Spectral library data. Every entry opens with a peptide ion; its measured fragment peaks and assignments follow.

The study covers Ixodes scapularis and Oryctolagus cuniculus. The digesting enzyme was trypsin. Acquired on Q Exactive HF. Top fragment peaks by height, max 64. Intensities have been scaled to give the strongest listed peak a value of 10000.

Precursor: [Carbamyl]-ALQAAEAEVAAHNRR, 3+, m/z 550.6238
115.0512(616) b1
119.0825(234)
120.0816(500)
122.0821(1267)
129.1034(379)
130.0874(191)
131.1189(500)
136.0767(795)
147.1138(202)
155.0828(229)
157.1347(1917)
159.0925(241)
172.1095(200) QA-CO internal
175.1202(1322) y1
183.0777(189) AE-H2O internal
183.1141(378)
185.1299(1097)
187.1455(513)
200.1041(379) QA internal
200.1407(446) a2
201.0883(673) AE internal
215.1401(323)
225.1251(249)
228.1358(2189) b2
242.1516(2190) LQ internal
245.1627(535)
272.1258(375) AAE internal
313.1891(958) LQA internal
339.1691(238) b3-NH3
356.1952(859) b3
362.7039(233) y6++
379.7080(241)
384.2262(190) LQAA internal
412.2389(1166) y7++
427.2324(771) b4
463.2392(193)
468.9115(1604)
476.7607(451) y8++
507.3204(338)
512.2798(2827) y9++
552.8256(1467)
565.2997(363) y4-NH3
567.7968(571) y10-H2O++
576.8013(1958) y10++
603.8087(317) y11-NH3++
612.3202(5107) y11++
636.3383(380) y5-NH3
639.3290(695) y12-NH3++
647.8387(10000) y12++
686.3329(225)
694.3486(247)
694.8433(506)
702.8638(1340) y13-H2O++
703.3573(4106) y13-NH3++
707.3774(826) y6-NH3
711.8688(4382) y13++
764.4124(311)
768.4102(1213) y14++
784.4741(243)
806.4425(327) y7-NH3
861.5147(242)
908.4037(199)
1006.5298(222) y9-NH3
1138.5653(252)
Match confidence: 85%

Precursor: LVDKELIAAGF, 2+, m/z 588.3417
84.0454(152) immonium E-H2O
84.0817(766) immonium K-NH3
86.0973(5146) immonium L/I
101.0716(217) AG-CO internal
103.0552(188)
104.0714(324)
110.0723(246)
115.0876(357) AA-CO internal
120.0817(7764) immonium F
122.0820(2964)
129.0670(367) AG internal
129.1032(638)
136.0768(358)
141.0667(150)
143.0824(699) AA internal
144.0642(299)
159.0929(149)
165.0879(206)
166.0874(10000) y1
175.1199(201)
177.1035(3364)
183.1505(492)
185.1306(318) IA internal
185.1661(3303) a2
199.1816(194) LI-CO internal
200.1044(584) AAG internal
201.1248(157)
205.0984(397) y2-H2O
211.1450(237)
213.1611(947) b2
215.1403(157) EL-CO internal
223.1092(8428) y2
226.1203(211)
227.1766(156) LI internal
243.1354(182) EL internal
244.1300(221) DK internal
249.1248(275)
256.1666(133) IAA internal
294.1469(887) y3
304.1305(331)
308.0923(136)
328.1893(156) b3
335.7115(132)
347.1732(170) y4-H2O
365.1833(406) y4
385.1567(163)
486.2579(131) DKEL internal
557.2960(132)
567.3207(233) b5-H2O
585.3264(214) b5
599.3424(184)
656.3676(159)
670.3855(231)
698.4111(565) b6
727.4042(147)
741.4201(174)
769.4502(435)
778.3962(275)
811.4957(380) b7
840.4871(277)
882.5357(256) b8
897.5051(137)
963.5229(135) y9
1053.6062(142)
Match confidence: 99%